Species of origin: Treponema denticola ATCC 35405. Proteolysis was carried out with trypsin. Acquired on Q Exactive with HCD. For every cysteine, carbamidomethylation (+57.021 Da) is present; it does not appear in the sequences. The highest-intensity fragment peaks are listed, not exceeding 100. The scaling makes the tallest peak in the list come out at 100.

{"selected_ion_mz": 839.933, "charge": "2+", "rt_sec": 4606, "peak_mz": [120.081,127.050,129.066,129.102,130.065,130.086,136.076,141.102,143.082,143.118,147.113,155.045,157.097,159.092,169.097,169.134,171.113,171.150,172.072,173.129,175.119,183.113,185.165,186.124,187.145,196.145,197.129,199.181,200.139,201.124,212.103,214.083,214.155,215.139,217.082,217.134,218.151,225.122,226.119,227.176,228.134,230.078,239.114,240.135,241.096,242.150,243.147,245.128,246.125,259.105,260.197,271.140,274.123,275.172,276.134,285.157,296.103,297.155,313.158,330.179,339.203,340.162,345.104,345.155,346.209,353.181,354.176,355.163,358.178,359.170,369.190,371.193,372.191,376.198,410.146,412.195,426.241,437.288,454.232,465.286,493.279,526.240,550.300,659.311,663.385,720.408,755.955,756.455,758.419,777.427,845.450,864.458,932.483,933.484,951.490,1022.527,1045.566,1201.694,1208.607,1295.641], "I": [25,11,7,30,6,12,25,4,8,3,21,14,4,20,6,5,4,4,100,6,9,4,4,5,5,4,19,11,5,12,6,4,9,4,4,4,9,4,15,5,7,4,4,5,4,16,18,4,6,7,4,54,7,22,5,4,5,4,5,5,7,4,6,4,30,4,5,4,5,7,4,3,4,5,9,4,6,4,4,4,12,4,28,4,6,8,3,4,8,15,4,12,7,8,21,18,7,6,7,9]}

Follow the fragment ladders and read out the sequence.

For precursor m/z 839.933 and charge 2+: neutral mass 1677.851 Da.

y ions: C-terminus first, starting mass water plus a proton (19.018):
y1 147.113: +128.095 = K
y2 218.151: +71.038 = A
y3 275.172: +57.021 = G
y4 346.209: +71.037 = A
y5 493.279: +147.070 = F
y6 550.300: +57.021 = G
y7 663.385: +113.085 = L/I
y8 720.408: +57.023 = G
y9 777.427: +57.019 = G
y10 864.458: +87.031 = S
y11 951.490: +87.032 = S
y12 1022.527: +71.037 = A
y13 1208.607: +186.080 = W
y14 1295.641: +87.034 = S
The gap from the last y ion to the whole peptide (MH+) is 383.22, which corresponds to a gap, not read here

The b ions, taken from the N-terminus, build up from a proton (1.007):
b2 172.072: +171.065 = tentatively G + N, order unknown
b3 271.140: +99.068 = V

From b 271.140, y 1295.641 and the neutral mass: 113.09 = L/I

Putting the steps together: {171.065}VLSWASSGGLGFAGAK. This is not a full sequence. L is written for L/I.

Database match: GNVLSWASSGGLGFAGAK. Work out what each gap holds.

GN weighs 171.064, for the gap of 171.065.
The whole peptide comes to 1677.847 Da, against 1677.851 measured.

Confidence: 99%
Marked peaks:
y1	147.113
y2	218.151
y3	275.172
y4	346.209
y5	493.279
y6	550.300
y7	663.385
y8	720.408
y9	777.427
y10	864.458
y11	951.490
y12	1022.527
y13	1208.607
y14	1295.641
b2	172.072
b3	271.140
y1-H2O	129.102
y1-NH3	130.086
y2-H2O	200.139
y2-NH3	201.124
y11-H2O	933.484
b2-NH3	155.045
b5-NH3	454.232
a3	243.147
internal AG	129.066
internal GL-CO	143.118
internal GL	171.113
internal GGL	228.134
internal GFA	276.134
internal GGLG	285.157
internal SWA	345.155
imm F	120.081
imm W	159.092